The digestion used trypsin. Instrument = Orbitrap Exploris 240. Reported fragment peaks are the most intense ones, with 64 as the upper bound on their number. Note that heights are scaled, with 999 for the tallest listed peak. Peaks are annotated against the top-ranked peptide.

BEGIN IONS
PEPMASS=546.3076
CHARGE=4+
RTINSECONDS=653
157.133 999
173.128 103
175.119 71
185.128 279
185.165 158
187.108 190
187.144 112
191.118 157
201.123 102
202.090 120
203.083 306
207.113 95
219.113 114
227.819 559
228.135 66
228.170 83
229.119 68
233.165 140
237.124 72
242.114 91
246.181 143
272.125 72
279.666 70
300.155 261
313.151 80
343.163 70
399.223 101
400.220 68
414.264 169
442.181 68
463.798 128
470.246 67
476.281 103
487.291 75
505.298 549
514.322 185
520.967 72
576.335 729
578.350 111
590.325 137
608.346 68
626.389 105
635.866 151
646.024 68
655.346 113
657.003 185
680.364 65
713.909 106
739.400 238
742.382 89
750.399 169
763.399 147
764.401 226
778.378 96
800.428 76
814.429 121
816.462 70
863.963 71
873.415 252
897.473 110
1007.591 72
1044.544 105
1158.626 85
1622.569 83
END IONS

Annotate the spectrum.
246.181 y2+ +VK, 505.298 y5+ +GTT, 576.335 y6+ +A, 739.400 y7+ +Y, 897.473 y9+ +GT, 1044.544 y10+ +F, 185.128 b2+ +AL, 300.155 b3+ +D, 399.223 b4+ +V, 626.389 b6+ +KV, 228.170 y2-H2O+, 487.291 y5-H2O+, 279.666 y6-H2O++, 1007.591 b10-H2O+, 713.909 b14-NH3++, 157.133 a2+, 173.128 internal-TV-CO, 201.123 internal-TV, 229.119 internal-LD, 272.125 internal-VGD, 400.220 internal-KVGD

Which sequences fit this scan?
{"ALDVKVGDKVLFGTYAGTTVK": "99%"}

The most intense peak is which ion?
m/z: 157.133 | Ion: a2+ | Description: the first 2 residues (AL), charge 1+, minus CO

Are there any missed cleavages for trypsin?
2 missed, following K5 and K9.

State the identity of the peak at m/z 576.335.
What appears at m/z 576.335 is y6+, namely the last 6 residues (AGTTVK), charge 1+.